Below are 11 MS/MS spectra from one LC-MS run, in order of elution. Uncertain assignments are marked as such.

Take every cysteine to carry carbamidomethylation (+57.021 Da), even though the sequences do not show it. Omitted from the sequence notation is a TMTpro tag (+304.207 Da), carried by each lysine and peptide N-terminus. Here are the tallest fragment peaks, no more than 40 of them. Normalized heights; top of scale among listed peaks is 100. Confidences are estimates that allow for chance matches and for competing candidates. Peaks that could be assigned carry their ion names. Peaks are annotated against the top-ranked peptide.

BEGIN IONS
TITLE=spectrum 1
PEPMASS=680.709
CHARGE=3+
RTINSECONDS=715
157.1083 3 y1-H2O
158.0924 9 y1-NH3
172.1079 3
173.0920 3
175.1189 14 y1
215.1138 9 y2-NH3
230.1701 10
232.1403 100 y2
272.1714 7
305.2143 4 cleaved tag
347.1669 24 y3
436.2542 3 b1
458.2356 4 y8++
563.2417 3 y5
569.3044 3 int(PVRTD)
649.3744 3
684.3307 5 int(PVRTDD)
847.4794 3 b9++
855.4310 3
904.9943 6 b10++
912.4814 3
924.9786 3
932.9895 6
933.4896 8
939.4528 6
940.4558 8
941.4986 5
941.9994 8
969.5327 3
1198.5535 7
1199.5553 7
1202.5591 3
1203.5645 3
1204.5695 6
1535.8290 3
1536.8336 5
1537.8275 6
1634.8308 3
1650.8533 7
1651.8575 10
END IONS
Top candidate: MKQEPVRTDDGR
Match confidence: 0.99
Monoisotopic mass: 2039.1079 Da
Matched intensity: 58%
Protein: Rho-related GTP-binding protein RhoB (Rhob, P62747)
Residues: 134-145

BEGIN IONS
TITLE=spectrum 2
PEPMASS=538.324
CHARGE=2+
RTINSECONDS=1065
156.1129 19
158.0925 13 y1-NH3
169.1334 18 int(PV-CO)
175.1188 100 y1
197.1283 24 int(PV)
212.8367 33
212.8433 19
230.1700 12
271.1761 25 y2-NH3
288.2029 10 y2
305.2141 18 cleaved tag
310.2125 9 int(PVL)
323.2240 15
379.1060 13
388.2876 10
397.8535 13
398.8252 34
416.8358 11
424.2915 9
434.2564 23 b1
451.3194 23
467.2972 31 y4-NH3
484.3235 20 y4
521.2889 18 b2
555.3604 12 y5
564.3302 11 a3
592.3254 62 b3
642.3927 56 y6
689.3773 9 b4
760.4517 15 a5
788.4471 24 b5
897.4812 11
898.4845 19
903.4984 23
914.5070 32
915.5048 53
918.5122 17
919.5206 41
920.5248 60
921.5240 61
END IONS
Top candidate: ESAPVLR
Match confidence: 0.80
Other candidates: ESAPVIR (0.20)
The sequence fits with Ile and with Leu.

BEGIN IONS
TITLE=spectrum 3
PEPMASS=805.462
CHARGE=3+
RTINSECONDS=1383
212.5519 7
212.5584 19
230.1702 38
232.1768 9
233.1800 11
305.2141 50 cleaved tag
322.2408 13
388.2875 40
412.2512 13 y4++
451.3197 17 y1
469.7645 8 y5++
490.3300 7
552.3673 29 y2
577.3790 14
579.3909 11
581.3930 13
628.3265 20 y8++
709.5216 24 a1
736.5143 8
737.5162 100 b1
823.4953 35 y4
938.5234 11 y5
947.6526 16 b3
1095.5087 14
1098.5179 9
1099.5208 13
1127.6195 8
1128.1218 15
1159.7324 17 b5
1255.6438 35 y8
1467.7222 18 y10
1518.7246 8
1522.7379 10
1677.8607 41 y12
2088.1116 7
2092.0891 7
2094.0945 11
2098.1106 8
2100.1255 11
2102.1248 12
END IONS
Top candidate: KPLPDTSEDRDTK
Match confidence: 0.99
Monoisotopic mass: 2413.3634 Da
Matched intensity: 57%

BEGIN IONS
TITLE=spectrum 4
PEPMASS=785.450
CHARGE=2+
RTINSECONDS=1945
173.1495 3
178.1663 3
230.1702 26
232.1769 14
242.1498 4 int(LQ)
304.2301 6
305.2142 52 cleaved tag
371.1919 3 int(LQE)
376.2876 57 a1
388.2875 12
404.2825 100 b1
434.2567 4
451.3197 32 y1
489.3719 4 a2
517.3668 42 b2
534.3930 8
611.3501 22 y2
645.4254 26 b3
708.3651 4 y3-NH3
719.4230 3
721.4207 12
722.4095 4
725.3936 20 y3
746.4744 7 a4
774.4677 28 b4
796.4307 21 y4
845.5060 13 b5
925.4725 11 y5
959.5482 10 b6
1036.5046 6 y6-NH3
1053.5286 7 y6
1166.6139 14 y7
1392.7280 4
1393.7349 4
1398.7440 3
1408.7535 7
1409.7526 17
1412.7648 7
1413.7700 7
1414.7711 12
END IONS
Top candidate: VLQEANCK
Match confidence: 0.99
Monoisotopic mass: 1568.8842 Da
Matched intensity: 76%
Protein: Coronin (Coro2b, F1LMV9)
Residues: 214-221

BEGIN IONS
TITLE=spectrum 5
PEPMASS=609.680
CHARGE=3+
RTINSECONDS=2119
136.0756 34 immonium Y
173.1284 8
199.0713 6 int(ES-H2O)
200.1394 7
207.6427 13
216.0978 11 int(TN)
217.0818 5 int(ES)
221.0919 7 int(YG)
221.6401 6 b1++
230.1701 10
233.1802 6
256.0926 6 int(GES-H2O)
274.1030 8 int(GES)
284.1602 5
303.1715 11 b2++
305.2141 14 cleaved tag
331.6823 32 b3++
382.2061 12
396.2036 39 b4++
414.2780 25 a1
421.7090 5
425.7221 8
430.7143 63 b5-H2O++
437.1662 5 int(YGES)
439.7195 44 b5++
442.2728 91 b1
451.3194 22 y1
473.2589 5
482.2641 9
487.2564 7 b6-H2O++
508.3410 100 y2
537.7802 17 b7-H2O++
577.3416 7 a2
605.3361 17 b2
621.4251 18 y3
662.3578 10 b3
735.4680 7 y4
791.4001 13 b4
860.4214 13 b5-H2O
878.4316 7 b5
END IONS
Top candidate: HYGESITNIGK
Match confidence: 0.99
Monoisotopic mass: 1826.0183 Da
Matched intensity: 88%
Protein: DDHD domain containing 1 (Ddhd1, A0A8I5ZSB2)
Residues: 751-761

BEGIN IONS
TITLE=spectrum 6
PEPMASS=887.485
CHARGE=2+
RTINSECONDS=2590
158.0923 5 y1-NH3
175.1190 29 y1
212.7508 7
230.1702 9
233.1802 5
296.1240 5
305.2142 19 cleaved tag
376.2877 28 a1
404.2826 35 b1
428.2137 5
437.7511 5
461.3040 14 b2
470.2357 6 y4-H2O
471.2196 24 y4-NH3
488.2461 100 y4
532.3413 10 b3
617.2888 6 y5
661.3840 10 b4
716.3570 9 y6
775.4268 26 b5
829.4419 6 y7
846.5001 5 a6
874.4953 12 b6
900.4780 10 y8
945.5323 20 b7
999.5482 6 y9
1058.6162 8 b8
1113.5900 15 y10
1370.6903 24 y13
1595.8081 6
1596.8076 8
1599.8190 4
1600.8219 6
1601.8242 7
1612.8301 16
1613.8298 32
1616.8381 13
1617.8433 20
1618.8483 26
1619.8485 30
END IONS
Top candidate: VGAENVAIVEPSER
Match confidence: 0.99
Monoisotopic mass: 1772.9593 Da
Matched intensity: 67%

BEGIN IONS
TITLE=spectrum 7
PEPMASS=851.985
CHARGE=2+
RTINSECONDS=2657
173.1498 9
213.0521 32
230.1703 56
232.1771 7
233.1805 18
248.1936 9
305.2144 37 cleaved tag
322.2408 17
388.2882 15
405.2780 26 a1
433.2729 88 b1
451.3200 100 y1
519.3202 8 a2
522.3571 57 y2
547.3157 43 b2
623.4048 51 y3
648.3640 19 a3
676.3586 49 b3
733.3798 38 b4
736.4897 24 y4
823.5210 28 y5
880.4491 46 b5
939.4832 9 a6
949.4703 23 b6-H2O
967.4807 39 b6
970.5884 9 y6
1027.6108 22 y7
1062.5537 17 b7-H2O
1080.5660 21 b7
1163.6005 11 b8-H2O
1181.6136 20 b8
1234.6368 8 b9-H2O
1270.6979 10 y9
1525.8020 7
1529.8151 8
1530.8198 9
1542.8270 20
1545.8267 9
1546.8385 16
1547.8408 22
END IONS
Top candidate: QNEGFSLTAK
Match confidence: 0.99
Monoisotopic mass: 1701.9547 Da
Matched intensity: 76%
Protein: Complement C3 (C3, P01026)
Residues: 1326-1335

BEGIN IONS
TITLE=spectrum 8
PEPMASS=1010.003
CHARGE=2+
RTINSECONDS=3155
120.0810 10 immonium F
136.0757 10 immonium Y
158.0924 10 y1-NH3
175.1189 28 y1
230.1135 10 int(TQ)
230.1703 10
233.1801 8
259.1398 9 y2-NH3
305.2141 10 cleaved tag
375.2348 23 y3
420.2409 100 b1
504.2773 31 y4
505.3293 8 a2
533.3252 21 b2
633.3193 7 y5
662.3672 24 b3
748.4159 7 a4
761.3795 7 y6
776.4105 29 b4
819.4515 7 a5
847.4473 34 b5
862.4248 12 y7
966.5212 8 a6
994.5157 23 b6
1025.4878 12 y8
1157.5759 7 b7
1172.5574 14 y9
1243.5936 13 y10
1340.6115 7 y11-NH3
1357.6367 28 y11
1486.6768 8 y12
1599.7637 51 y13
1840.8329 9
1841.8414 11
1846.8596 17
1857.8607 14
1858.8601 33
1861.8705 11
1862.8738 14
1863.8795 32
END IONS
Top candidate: DIENAFYTQEEVTR
Match confidence: 0.99
Monoisotopic mass: 2017.9917 Da
Matched intensity: 78%
Protein: Sacsin (Sacs, D4A1D3)
Residues: 1008-1021

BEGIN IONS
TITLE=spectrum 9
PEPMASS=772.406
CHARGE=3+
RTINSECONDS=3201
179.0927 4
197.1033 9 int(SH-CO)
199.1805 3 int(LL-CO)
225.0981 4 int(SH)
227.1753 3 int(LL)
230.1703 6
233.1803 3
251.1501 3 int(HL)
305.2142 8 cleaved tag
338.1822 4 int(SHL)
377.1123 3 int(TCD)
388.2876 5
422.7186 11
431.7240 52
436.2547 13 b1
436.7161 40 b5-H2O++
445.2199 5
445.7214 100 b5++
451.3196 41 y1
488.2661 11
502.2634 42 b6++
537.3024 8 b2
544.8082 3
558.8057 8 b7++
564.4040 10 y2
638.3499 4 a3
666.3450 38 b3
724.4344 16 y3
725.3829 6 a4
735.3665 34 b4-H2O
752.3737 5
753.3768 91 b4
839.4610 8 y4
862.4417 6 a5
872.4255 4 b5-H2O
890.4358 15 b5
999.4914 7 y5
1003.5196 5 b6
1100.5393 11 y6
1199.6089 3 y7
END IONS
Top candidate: MTESHLLVTCDCLK
Match confidence: 0.99
Monoisotopic mass: 2314.1980 Da
Matched intensity: 84%
Protein: Adaptor protein, phosphotyrosine interacting with PH domain and leucine zipper 1 (Appl1, A0ABK0M7T7)
Residues: 552-565

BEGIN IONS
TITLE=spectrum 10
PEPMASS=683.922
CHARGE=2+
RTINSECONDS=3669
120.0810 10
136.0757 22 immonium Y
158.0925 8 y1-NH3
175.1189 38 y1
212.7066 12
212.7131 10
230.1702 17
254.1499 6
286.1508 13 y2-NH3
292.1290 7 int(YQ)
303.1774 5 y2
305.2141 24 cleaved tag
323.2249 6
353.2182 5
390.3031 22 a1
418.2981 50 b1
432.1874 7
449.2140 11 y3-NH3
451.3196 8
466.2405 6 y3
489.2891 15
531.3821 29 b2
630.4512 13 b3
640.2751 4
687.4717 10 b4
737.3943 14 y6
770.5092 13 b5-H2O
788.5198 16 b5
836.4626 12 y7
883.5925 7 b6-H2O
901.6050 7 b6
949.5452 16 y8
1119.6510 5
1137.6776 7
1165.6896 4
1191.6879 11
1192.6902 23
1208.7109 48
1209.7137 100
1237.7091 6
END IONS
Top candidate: LLVGTLYQR
Match confidence: 0.99
Monoisotopic mass: 1365.8305 Da
Matched intensity: 53%
Protein: Serum paraoxonase/arylesterase 2 (Pon2, Q6AXM8)
Residues: 340-348

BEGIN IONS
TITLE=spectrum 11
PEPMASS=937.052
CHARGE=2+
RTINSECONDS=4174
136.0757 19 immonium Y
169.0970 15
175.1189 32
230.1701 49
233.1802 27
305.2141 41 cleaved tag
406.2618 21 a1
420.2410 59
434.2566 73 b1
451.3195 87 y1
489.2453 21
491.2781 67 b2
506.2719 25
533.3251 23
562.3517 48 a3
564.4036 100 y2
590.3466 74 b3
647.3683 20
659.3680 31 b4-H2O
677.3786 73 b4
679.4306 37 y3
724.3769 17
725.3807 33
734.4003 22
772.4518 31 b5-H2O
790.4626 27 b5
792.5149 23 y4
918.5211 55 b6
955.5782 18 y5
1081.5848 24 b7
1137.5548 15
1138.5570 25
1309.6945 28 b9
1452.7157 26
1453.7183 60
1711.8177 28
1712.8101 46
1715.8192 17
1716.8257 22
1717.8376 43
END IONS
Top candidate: EGVSIQYLDLK
Match confidence: 0.99
Monoisotopic mass: 1872.0854 Da
Matched intensity: 58%

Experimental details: Sampled organism(s): Rattus norvegicus. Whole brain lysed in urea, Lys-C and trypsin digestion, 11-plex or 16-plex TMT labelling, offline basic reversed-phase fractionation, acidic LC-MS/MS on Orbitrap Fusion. Experimental condition: material: whole brain. Digested with trypsin. Instrument: Orbitrap Fusion, HCD.